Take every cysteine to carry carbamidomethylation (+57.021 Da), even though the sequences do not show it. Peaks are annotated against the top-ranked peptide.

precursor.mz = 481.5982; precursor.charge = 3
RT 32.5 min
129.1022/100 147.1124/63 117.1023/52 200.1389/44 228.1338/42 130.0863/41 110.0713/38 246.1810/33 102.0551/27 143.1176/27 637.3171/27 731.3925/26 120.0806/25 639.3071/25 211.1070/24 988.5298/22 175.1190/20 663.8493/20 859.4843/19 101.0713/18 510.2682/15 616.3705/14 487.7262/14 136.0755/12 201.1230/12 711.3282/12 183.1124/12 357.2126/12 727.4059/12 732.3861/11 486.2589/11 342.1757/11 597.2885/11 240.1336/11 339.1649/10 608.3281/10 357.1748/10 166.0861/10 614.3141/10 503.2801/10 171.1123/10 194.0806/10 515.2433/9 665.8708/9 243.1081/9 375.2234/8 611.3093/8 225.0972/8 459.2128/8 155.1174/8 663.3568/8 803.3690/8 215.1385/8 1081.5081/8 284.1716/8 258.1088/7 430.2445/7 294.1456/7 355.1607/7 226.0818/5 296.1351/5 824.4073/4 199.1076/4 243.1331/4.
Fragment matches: 147.1124 [y1], 246.1810 [y2], 375.2234 [y3], 503.2801 [y4], 616.3705 [y5], 731.3925 [y6], 859.4843 [y7], 430.2445 [y7^2+], 988.5298 [y8], 608.3281 [y10^2+], 228.1338 [b2], 342.1757 [b3], 129.1022 [y1-18], 130.0863 [y1-17], 357.2126 [y3-18], 486.2589 [y4-17], 663.3568 [y11-18^2+], 663.8493 [y11-17^2+], 211.1070 [b2-17], 200.1389 [a2], 339.1649 [NLE-18 internal], 357.1748 [NLE internal], 101.0713 [imm(Q)], 102.0551 [imm(E)]
Sequences that fit:
* VQNLEKDLQEVK: firm
Formula: C62H107N17O22
Calculated monoisotopic mass: 1441.7777 Da
Error: -3.4 ppm
Explained intensity: 54%
Source protein: Talin-1 (TLN1, Q9Y490)
Residues: 1057-1068
Protein's organism: Homo sapiens
Measured neutral mass: 1441.773 Da
Order not fixed by the main ion series: V1-Q2

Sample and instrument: In terms of species, the sample is from Homo sapiens. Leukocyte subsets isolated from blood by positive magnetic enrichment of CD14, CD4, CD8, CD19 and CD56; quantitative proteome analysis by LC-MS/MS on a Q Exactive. Sample details: clinical group: rheumatoid arthritis; material: CD14+ monocytes; treatment: tocilizumab; time: 4 months; method: LC-MS/MS Q Exactive. Peptides were fragmented with HCD.